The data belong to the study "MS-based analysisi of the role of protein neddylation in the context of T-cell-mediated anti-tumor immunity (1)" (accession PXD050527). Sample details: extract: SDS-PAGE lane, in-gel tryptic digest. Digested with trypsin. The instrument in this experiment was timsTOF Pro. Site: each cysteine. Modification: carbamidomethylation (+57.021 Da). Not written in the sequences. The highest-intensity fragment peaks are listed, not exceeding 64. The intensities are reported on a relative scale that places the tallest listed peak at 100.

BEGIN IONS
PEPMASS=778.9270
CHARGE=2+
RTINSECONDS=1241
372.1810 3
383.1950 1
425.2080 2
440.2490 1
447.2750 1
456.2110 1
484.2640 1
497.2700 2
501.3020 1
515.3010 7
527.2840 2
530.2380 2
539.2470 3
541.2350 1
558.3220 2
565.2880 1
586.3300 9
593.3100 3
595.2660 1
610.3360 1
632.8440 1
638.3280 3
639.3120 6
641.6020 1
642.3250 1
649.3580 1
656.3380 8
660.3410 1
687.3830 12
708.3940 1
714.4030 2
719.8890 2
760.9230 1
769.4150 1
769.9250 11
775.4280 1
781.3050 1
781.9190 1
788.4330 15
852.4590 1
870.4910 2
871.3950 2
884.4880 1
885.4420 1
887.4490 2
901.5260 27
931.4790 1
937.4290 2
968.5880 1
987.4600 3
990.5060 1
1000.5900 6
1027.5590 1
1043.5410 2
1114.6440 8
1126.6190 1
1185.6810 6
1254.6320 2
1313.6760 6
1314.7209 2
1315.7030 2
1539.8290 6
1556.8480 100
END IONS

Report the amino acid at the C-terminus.
Lysine, K.

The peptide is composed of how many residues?
It has 14 residues.

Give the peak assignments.
372.1810 b3
425.2080 b4-H2O
515.3010 y4
539.2470 b5-H2O
586.3300 y5
638.3280 b6-H2O
639.3120 b6-NH3
649.3580 y12-NH3++
656.3380 b6
687.3830 y6
714.4030 y13++
769.4150 b7
769.9250 p-H2O++
788.4330 y7
852.4590 b8-H2O
884.4880 y8-NH3
901.5260 y8
1000.5900 y9
1114.6440 y10
1185.6810 y11
1254.6320 b12
1314.7209 y12
1556.8480 p

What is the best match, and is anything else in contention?
- ELEANVLTTAPDRK (prob. 0.99)

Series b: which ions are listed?
b3, b6, b7 and b12.